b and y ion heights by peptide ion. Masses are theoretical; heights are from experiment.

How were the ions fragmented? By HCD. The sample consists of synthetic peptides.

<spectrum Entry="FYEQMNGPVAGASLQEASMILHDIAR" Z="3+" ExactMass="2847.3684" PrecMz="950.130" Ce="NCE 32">
<mz>175.119 246.156 311.139 359.240 440.182 474.267 568.240 611.326 724.410 837.494 891.962 968.535 1018.533 1055.567 1126.604 1255.646 1383.705 1496.789 1711.880</mz>
<intensity>33 23 100 41 26 25 19 78 87 48 32 22 18 56 83 46 49 27 29</intensity>
<assignment>"y1" "y2" "b2" "y3" "b3" "y4" "b4" "y5" "y6" "y7" "y17(2+)" "y8" "y20(2+)" "y9" "y10" "y11" "y12" "y13" "y16"</assignment>
</spectrum>

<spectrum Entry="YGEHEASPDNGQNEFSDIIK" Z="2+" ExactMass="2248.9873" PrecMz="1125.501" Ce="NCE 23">
<mz>373.281 487.194 616.236 687.273 722.408 774.305 939.364 950.937 965.494 986.385 995.906 1015.458 1052.448 1100.428 1150.574 1264.617 1285.508 1476.697 1563.729 1634.766</mz>
<intensity>29 10 48 82 12 100 27 48 13 54 36 9 59 11 10 40 8 70 29 9</intensity>
<assignment>"y3" "b4" "b5" "b6" "y6" "b7" "b17(2+)" "y17(2+)" "y8" "b9" "b18(2+)" "y18(2+)" "b19(2+)" "b10" "y10" "y11" "b12" "y13" "y14" "y15"</assignment>
</spectrum>

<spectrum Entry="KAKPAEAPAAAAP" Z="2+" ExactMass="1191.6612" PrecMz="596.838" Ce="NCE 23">
<mz>116.071 187.108 258.145 328.234 432.751 468.269 497.272 503.788 539.306 696.404 935.531 1006.568 1077.605</mz>
<intensity>12 8 1 1 1 5 1 29 100 2 2 7 14</intensity>
<assignment>"y1" "y2" "y3" "b3" "b9(2+)" "b10(2+)" "y6" "b11(2+)" "b12(2+)" "b7" "b10" "b11" "b12"</assignment>
</spectrum>

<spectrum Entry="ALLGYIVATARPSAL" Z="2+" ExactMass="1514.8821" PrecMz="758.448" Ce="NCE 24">
<mz>132.102 185.128 203.139 290.171 298.213 355.234 387.224 443.261 499.803 518.297 543.325 565.340 581.335 609.846 614.362 631.381 657.382 666.388 692.901 715.410 722.930 730.450 786.447 801.487 885.515 902.535 973.572 998.599 1129.673 1161.663 1218.684 1313.758 1331.768</mz>
<intensity>1 20 2 1 11 15 61 1 1 54 24 4 1 1 30 36 4 9 2 48 1 23 80 13 100 5 1 59 47 15 29 1 7</intensity>
<assignment>"y1" "b2" "y2" "y3" "b3" "b4" "y4" "y9(2+)" "y10(2+)" "b5" "y5" "b11(2+)" "y11(2+)" "y12(2+)" "y6" "b6" "b13(2+)" "y13(2+)" "b14(2+)" "y7" "y14(2+)" "b7" "y8" "b8" "y9" "b9" "b10" "y10" "b11" "y11" "y12" "b13" "y13"</assignment>
</spectrum>

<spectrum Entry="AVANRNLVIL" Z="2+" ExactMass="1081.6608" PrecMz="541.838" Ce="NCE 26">
<mz>132.102 171.113 242.150 245.186 344.254 370.214 419.748 476.290 512.294 626.337 727.482 739.421 838.489 841.525 912.562 951.573</mz>
<intensity>6 5 1 36 1 19 15 4 1 2 1 32 100 2 12 14</intensity>
<assignment>"y1" "b2" "b3" "y2" "y3" "b7(2+)" "b8(2+)" "b9(2+)" "b5" "b6" "y6" "b7" "b8" "y7" "y8" "b9"</assignment>
</spectrum>

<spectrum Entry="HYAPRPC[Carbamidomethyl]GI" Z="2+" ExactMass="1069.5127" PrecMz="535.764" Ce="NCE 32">
<mz>132.102 301.130 446.207 699.361 770.398 933.461</mz>
<intensity>52 56 15 44 100 89</intensity>
<assignment>"y1" "b2" "y4" "y6" "y7" "y8"</assignment>
</spectrum>